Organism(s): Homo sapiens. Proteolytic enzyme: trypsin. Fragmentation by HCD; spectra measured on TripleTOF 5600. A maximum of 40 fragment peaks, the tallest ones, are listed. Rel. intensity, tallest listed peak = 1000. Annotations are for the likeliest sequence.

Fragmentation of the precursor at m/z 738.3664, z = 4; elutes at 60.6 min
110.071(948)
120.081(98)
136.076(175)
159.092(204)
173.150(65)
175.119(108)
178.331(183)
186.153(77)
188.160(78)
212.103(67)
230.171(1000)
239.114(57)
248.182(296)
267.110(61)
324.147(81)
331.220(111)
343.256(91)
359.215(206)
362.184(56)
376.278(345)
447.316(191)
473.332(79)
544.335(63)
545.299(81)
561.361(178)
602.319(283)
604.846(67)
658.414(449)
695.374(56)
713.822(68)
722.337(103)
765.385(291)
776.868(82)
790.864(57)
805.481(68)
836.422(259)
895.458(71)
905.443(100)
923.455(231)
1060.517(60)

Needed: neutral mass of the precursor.
2949.436 Da = 4 × (m/z − 1.00728).

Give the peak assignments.
immonium H 110.071, immonium F 120.081, immonium Y 136.076, immonium W 159.092, internal PN 212.103, intact tag 230.171, internal HE-CO 239.114, internal HE 267.110, internal HW 324.147, a1 331.220, b1 359.215, y1 376.278, y2 447.316, y3-NH3 544.335, b2 545.299, y3 561.361, b3 602.319, y4 658.414, b11-NH3²⁺ 713.822, b11²⁺ 722.337, b4 765.385, b12²⁺ 790.864, y5 805.481, b5 836.422, a6 895.458, b6-H2O 905.443, b6 923.455, b7 1060.517

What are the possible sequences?
(tmt)-EWGYASHNGPDHWHELFPNAK(tmt) - 99%

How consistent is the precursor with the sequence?
The calculated value is m/z 738.3661, and the resulting error is +0.4 ppm.

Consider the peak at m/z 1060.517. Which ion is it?
That peak, m/z 1060.517, is b7: the first 7 residues (EWGYASH), charge 1+.

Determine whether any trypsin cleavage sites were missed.
None were missed.

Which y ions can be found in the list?
y1, y2, y3, y4 and y5.